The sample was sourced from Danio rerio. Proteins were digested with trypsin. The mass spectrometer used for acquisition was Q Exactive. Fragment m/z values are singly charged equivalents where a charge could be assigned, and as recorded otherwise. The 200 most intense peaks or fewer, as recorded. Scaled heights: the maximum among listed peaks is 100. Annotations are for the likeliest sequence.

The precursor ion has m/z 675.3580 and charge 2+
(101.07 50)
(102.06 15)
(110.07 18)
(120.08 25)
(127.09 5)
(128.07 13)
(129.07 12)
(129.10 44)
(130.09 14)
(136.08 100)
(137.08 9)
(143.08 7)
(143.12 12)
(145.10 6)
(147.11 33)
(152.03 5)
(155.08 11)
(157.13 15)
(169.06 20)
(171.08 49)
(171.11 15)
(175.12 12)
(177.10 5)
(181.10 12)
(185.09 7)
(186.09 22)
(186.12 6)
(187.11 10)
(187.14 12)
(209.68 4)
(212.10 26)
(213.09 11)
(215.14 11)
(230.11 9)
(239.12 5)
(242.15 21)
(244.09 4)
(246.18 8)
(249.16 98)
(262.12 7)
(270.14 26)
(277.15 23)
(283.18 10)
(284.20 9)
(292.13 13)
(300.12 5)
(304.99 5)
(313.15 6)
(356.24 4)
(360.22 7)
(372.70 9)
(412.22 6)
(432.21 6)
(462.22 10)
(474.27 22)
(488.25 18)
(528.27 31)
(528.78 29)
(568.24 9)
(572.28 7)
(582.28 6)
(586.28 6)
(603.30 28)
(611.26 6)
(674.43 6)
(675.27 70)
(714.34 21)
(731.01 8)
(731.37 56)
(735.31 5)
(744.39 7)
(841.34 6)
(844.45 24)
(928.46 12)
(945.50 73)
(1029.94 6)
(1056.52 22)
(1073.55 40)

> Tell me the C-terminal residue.
Residue: lysine (K).

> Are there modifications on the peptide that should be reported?
Modifications to report: none.

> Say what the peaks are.
| m/z | ion |
|---|---|
| 101.07 | immonium Q |
| 102.06 | immonium E |
| 129.10 | y1-H2O |
| 130.09 | y1-NH3 |
| 136.08 | immonium Y |
| 137.08 | immonium Y M+1 |
| 147.11 | y1 |
| 187.14 | int(TI-CO) |
| 212.10 | int(QT-H2O) |
| 215.14 | int(TI) |
| 230.11 | int(QT) |
| 242.15 | int(IQ) |
| 244.09 | int(EN) |
| 246.18 | y2 |
| 249.16 | a2 |
| 277.15 | b2 |
| 292.13 | int(YQ) |
| 360.22 | y3 |
| 474.27 | y4 |
| 488.25 | b4-H2O |
| 528.27 | y9-H2O^2+ |
| 586.28 | y5-NH3 |
| 603.30 | y5 |
| 714.34 | y6-NH3 |
| 731.37 | y6 |
| 844.45 | y7 |
| 945.50 | y8 |
| 1056.52 | y9-NH3 |
| 1073.55 | y9 |

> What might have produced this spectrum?
LYQTIQENNVK - 99%

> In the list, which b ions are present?
b2.

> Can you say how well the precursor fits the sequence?
Theoretical m/z 675.3566; mass error +2.0 ppm.

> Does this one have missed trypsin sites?
No, none.